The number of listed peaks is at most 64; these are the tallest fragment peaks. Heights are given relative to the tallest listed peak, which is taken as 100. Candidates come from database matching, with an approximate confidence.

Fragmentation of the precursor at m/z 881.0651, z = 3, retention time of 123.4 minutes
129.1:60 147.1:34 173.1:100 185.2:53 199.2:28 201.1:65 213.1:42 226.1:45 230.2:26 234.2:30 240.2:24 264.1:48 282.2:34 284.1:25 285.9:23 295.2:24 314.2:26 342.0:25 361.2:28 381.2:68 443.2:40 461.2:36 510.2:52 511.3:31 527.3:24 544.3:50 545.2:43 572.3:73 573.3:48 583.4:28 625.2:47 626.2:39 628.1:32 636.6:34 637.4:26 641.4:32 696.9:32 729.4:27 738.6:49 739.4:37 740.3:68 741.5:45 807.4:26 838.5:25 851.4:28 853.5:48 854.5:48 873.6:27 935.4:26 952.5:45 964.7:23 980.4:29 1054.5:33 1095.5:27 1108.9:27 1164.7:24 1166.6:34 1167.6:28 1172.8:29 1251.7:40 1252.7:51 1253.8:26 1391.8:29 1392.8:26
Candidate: AEQGDLDS[+79.9663]PKEPQADELLDEFSK
Certainty: 0.99
Other candidates: none
Modifications: phosphorylation on S8 | Elemental formula: C109H170N27O47P | Monoisotopic mass: 2640.1480 Da | Precursor mass error: +9.6 ppm | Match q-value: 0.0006 | From protein: SAGA complex/NuA4 acetyltransferase complex subunit TRA1 (TRA1, P38811) | Measured neutral mass: 2640.173 Da
Fragment assignments:
129.1 60 y1-18
147.1 34 y1
173.1 100 a2
185.2 53 ?
199.2 28 ?
201.1 65 b2
213.1 42 ?
226.1 45 ?
230.2 26 ?
234.2 30 y2
240.2 24 ?
264.1 48 ?
282.2 34 ?
284.1 25 ?
285.9 23 ?
295.2 24 ?
314.2 26 ?
342.0 25 ?
361.2 28 ?
381.2 68 y3
443.2 40 ?
461.2 36 ?
510.2 52 y4
511.3 31 ?
527.3 24 ?
544.3 50 ?
545.2 43 ?
572.3 73 ?
573.3 48 ?
583.4 28 ?
625.2 47 y5
626.2 39 ?
628.1 32 ?
636.6 34 ?
637.4 26 ?
641.4 32 ?
696.9 32 ?
729.4 27 b7 or b13-18(2+)
738.6 49 b13(2+)
739.4 37 ?
740.3 68 ?
741.5 45 ?
807.4 26 ?
838.5 25 ?
851.4 28 y7
853.5 48 ?
854.5 48 ?
873.6 27 y15(2+)
935.4 26 ?
952.5 45 b17(2+)
964.7 23 ?
980.4 29 y8
1054.5 33 ?
1095.5 27 y9
1108.9 27 ?
1164.7 24 ?
1166.6 34 y10
1167.6 28 y10 iso1
1172.8 29 ?
1251.7 40 ?
1252.7 51 ?
1253.8 26 ?
1391.8 29 y12
1392.8 26 y12 iso1

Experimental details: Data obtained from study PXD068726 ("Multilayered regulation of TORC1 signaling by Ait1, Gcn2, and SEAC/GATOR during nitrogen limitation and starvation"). Source species: Saccharomyces cerevisiae. Proteins were proteolysed with trypsin. Measurements were performed with Orbitrap Fusion Lumos as the instrument. Fragment masses are of low resolution, good to about 0.5 m/z.